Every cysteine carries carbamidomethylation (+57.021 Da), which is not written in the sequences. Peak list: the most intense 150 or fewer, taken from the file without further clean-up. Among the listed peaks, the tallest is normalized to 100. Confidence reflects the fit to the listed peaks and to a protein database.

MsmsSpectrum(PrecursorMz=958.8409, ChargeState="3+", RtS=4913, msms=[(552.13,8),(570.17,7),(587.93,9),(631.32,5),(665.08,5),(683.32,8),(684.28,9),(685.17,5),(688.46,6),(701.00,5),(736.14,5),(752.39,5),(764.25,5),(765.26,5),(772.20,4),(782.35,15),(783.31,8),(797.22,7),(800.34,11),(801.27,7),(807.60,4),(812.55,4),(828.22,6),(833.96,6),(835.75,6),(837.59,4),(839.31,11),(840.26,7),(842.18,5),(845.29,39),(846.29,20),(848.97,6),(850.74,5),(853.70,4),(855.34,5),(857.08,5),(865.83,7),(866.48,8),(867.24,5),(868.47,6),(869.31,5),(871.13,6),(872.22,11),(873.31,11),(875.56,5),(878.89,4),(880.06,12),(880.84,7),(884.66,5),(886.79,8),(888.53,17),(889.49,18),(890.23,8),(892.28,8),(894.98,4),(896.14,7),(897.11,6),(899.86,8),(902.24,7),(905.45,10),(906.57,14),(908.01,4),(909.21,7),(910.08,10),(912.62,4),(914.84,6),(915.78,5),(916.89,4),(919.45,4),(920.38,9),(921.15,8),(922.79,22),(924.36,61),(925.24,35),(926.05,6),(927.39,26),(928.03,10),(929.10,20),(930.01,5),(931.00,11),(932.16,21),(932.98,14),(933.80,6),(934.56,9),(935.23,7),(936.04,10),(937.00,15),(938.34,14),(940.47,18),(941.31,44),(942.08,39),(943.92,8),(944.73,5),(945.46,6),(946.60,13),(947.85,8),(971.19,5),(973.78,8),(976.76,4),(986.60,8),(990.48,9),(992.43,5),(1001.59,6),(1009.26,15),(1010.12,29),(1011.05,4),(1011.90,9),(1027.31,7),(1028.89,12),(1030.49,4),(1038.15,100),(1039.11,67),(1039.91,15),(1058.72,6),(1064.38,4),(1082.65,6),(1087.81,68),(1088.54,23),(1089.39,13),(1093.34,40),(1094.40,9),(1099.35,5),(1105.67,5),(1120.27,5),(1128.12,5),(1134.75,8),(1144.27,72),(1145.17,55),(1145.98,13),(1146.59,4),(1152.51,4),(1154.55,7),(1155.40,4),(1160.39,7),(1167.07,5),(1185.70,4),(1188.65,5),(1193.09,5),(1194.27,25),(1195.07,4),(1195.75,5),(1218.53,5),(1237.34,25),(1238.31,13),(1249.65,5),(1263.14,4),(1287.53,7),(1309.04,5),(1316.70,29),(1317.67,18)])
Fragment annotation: 845.29 is y15 2+; 924.36 is y17 2+ +AS; 1038.15 is y20 2+ +GVA; 1087.81 is y21 2+ +V; 1144.27 is y22 2+ +I; 1237.34 is y24 2+ +SV; 800.34 is b8; 1185.70 is b13; 683.32 is b7-H2O; 782.35 is b8-H2O; 783.31 is b8-H2O M+1; 801.27 is b8 M+1
Leading candidate: GWGTSVIVGVAASGQEISTRPFQ(deam)LVTGR, 0.65; alternatively GWGTSVIVGVAASGQ(deam)EISTRPFQLVTGR, 0.10
Measured neutral mass: 2873.501 Da

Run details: Enzyme used for proteolysis: trypsin. Precursor fragmentation: CID. Fragment tolerance: 0.5 m/z.